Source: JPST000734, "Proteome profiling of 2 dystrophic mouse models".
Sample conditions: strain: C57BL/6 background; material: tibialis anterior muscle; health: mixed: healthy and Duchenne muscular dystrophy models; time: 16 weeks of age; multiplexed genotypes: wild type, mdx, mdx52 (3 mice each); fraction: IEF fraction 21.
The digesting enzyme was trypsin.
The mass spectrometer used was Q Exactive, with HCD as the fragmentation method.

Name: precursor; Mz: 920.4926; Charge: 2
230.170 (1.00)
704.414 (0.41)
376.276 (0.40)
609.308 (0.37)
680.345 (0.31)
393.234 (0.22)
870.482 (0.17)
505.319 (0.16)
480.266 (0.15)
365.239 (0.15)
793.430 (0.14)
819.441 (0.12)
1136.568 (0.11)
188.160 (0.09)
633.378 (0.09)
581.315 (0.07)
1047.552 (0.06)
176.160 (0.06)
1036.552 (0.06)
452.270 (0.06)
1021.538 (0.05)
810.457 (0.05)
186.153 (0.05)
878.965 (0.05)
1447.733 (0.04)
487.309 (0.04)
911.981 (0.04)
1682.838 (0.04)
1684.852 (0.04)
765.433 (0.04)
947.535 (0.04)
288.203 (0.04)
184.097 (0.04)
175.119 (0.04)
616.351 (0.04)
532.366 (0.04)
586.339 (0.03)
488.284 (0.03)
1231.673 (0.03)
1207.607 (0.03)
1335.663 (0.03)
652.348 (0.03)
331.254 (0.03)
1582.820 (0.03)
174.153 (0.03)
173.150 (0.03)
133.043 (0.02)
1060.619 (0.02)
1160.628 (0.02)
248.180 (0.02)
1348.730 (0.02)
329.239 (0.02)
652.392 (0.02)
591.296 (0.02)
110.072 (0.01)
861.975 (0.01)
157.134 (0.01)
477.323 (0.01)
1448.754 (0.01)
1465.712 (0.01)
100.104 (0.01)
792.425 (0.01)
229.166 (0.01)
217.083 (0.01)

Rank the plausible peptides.
(tmt)-YSEALK(succ)DAQEK(tmt)
Certainty: 0.90

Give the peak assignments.
- intact tag, 230.17
- y_4, 704.41
- y_1, 376.28
- b_3, 609.31
- b_4, 680.35
- b_1, 393.23
- y_2, 505.32
- b_2, 480.27
- a_1, 365.24
- b_5, 793.43
- y_5, 819.44
- b_7, 1136.57
- y_3, 633.38
- a_3, 581.32
- y_6, 1047.55
- a_2, 452.27
- b_6, 1021.54
- y_2-H2O, 487.31
- precursor-NH3++, 911.98
- a_5, 765.43
- y_8, 1231.67
- b_8, 1207.61
- b_9, 1335.66
- a_4, 652.35
- y_7, 1160.63
- b_3-H2O, 591.30
- int. SE, 217.08

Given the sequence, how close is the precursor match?
The theoretical m/z is 920.4907, which gives an error of +2.1 ppm.

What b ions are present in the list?
b1, b2, b3, b4, b5, b6, b7, b8 and b9.

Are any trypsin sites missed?
No, none.